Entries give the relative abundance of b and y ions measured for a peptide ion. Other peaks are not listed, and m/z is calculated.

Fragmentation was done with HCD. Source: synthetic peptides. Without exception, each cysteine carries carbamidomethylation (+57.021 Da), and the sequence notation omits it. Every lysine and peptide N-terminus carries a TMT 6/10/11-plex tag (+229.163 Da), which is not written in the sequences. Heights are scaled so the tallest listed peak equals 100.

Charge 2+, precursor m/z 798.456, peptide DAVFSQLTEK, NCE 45
'345.197' '98' <b1>
'376.276' '35' <y1>
'416.234' '100' <b2>
'505.318' '13' <y2>
'515.303' '66' <b3>
'606.366' '20' <y3>
'662.371' '26' <b4>
'719.450' '9' <y4>
'749.403' '15' <b5>
'847.509' '3' <y5>
'877.462' '15' <b6>
'934.541' '5' <y6>
'990.546' '3' <b7>
'1081.609' '5' <y7>
'1220.636' '1' <b9>

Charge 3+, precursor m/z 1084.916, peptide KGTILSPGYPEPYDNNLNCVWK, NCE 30
'376.276' '62' <y1>
'429.794' '8' <b4^2>
'486.336' '23' <b5^2>
'529.852' '54' <b6^2>
'562.355' '62' <y2>
'587.428' '8' <b1>
'606.889' '62' <b8^2>
'661.423' '23' <y3>
'688.421' '100' <b9^2>
'736.948' '15' <b10^2>
'801.469' '62' <b11^2>
'821.454' '31' <y4>
'826.409' '62' <y11^2>
'858.581' '15' <b4>
'935.497' '46' <y5>
'939.456' '54' <y13^2>
'971.665' '38' <b5>
'989.040' '15' <b14^2>
'1046.062' '15' <b15^2>
'1048.581' '23' <y6>
'1058.697' '77' <b6>
'1098.025' '15' <y16^2>
'1103.083' '8' <b16^2>
'1159.625' '8' <b17^2>
'1162.624' '15' <y7>
'1212.772' '23' <b8>
'1216.647' '8' <b18^2>
'1276.667' '23' <y8>
'1375.835' '77' <b9>
'1391.694' '23' <y9>
'1601.930' '15' <b11>
'1651.810' '15' <y11>

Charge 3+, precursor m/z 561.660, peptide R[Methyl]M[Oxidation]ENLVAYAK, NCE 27
'274.165' '2' <b2^2>
'305.692' '10' <y3^2>
'338.686' '10' <b3^2>
'341.210' '4' <y4^2>
'376.276' '25' <y1>
'395.708' '6' <b4^2>
'447.313' '50' <y2>
'452.250' '35' <b5^2>
'501.784' '100' <b6^2>
'537.302' '82' <b7^2>
'610.376' '53' <y3>
'618.834' '25' <b8^2>
'654.353' '13' <b9^2>
'681.413' '73' <y4>
'780.482' '12' <y5>
'903.492' '4' <b5>
'1002.560' '4' <b6>
'1007.609' '2' <y7>
'1073.598' '3' <b7>

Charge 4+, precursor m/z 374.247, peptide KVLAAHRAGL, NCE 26
'132.102' '7' <y1>
'189.123' '4' <y2>
'277.164' '32' <y5^2>
'294.218' '7' <b1^2>
'312.682' '10' <y6^2>
'343.752' '44' <b2^2>
'348.201' '2' <y7^2>
'360.243' '2' <b6^3>
'400.294' '75' <b3^2>
'412.276' '21' <b7^3>
'416.262' '33' <y4>
'435.812' '100' <b4^2>
'454.963' '33' <b9^3>
'471.331' '55' <b5^2>
'539.860' '5' <b6^2>
'553.320' '43' <y5>
'624.358' '18' <y6>
'695.395' '11' <y7>

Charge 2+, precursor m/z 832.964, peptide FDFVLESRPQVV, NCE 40
'118.086' '2' <y1>
'217.155' '3' <y2>
'343.203' '5' <y6^2>
'377.239' '22' <b1>
'442.266' '20' <y4>
'492.266' '100' <b2>
'612.335' '11' <b8^2>
'639.334' '52' <b3>
'685.399' '53' <y6>
'724.890' '5' <b10^2>
'738.402' '59' <b4>
'814.442' '7' <y7>
'851.486' '31' <b5>
'927.526' '16' <y8>
'980.529' '23' <b6>
'1026.594' '10' <y9>
'1067.561' '7' <b7>
'1173.663' '38' <y10>
'1288.690' '15' <y11>

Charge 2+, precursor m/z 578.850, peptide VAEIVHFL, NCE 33
'279.170' '12' <y2>
'329.239' '3' <b1>
'400.276' '2' <b2>
'416.229' '21' <y3>
'439.768' '100' <b6^2>
'513.303' '18' <b7^2>
'515.298' '2' <y4>
'529.318' '16' <b3>
'642.402' '36' <b4>
'741.471' '87' <b5>
'878.530' '5' <b6>

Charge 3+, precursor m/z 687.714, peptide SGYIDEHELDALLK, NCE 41
'317.202' '6' <b1>
'374.224' '8' <b2>
'376.276' '64' <y1>
'489.360' '45' <y2>
'516.253' '35' <b7^2>
'537.287' '36' <b3>
'580.775' '26' <b8^2>
'602.444' '22' <y3>
'637.317' '3' <b9^2>
'650.371' '19' <b4>
'673.481' '28' <y4>
'694.830' '20' <b10^2>
'730.349' '2' <b11^2>
'765.398' '100' <b5>
'788.508' '23' <y5>
'894.441' '90' <b6>
'901.592' '16' <y6>
'1030.635' '6' <y7>

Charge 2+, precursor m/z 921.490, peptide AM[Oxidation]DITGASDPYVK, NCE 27
'301.207' '5' <b1>
'376.276' '24' <y1>
'448.243' '3' <b2>
'475.344' '6' <y2>
'563.270' '15' <b3>
'676.354' '5' <b4>
'735.460' '100' <y4>
'777.401' '4' <b5>
'850.487' '4' <y5>
'905.460' '4' <b7>
'937.519' '5' <y6>
'992.492' '2' <b8>
'1008.556' '2' <y7>
'1065.578' '6' <y8>
'1107.519' '45' <b9>
'1166.625' '3' <y9>
'1279.710' '4' <y10>
'1367.635' '2' <b11>
'1466.703' '2' <b12>

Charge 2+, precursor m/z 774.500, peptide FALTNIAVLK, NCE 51
'376.276' '59' <y1>
'377.239' '100' <b1>
'448.276' '96' <b2>
'489.360' '24' <y2>
'561.360' '42' <b3>
'588.428' '7' <y3>
'659.465' '8' <y4>
'662.407' '31' <b4>
'776.450' '41' <b5>
'889.534' '5' <b6>
'960.572' '6' <b7>

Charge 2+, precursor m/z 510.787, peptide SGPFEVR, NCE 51
'175.119' '96' <y1>
'274.187' '57' <y2>
'317.202' '31' <b1>
'374.224' '100' <b2>
'471.276' '8' <b3>
'550.298' '3' <y4>
'618.345' '22' <b4>
'647.351' '3' <y5>
'704.373' '4' <y6>
'747.387' '6' <b5>

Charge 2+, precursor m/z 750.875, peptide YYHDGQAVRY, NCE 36
'182.081' '1' <y1>
'338.182' '5' <y2>
'393.234' '28' <b1>
'433.206' '9' <b5^2>
'437.251' '3' <y3>
'473.230' '2' <y8^2>
'497.235' '34' <b6^2>
'508.288' '2' <y4>
'532.754' '22' <b7^2>
'554.762' '1' <y9^2>
'556.297' '18' <b2>
'582.288' '4' <b8^2>
'636.346' '1' <y5>
'660.338' '7' <b9^2>
'693.356' '100' <b3>
'808.395' '50' <y7>
'865.404' '5' <b5>
'945.454' '23' <y8>
'993.463' '8' <b6>
'1064.500' '6' <b7>
'1108.517' '21' <y9>
'1163.568' '5' <b8>

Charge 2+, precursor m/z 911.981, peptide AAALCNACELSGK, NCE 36
'301.207' '57' <b1>
'372.244' '72' <b2>
'376.276' '25' <y1>
'433.297' '42' <y2>
'443.282' '100' <b3>
'520.329' '57' <y3>
'556.366' '53' <b4>
'633.413' '34' <y4>
'716.396' '24' <b5>
'762.456' '19' <y5>
'830.439' '30' <b6>
'901.476' '22' <b7>
'922.487' '29' <y6>
'993.524' '19' <y7>
'1061.507' '15' <b8>
'1107.567' '19' <y8>
'1190.550' '26' <b9>
'1267.597' '24' <y9>
'1303.634' '12' <b10>
'1380.681' '12' <y10>
'1390.666' '6' <b11>
'1447.687' '2' <b12>
'1451.718' '10' <y11>
'1522.755' '10' <y12>

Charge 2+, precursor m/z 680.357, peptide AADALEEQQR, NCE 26
'175.119' '14' <y1>
'301.207' '15' <b1>
'372.244' '8' <b2>
'431.236' '27' <y3>
'487.271' '100' <b3>
'558.308' '9' <b4>
'560.279' '29' <y4>
'689.321' '4' <y5>
'800.435' '38' <b6>
'802.405' '3' <y6>
'873.442' '75' <y7>
'929.478' '23' <b7>
'988.469' '8' <y8>
'1057.536' '8' <b8>
'1059.506' '20' <y9>
'1185.595' '9' <b9>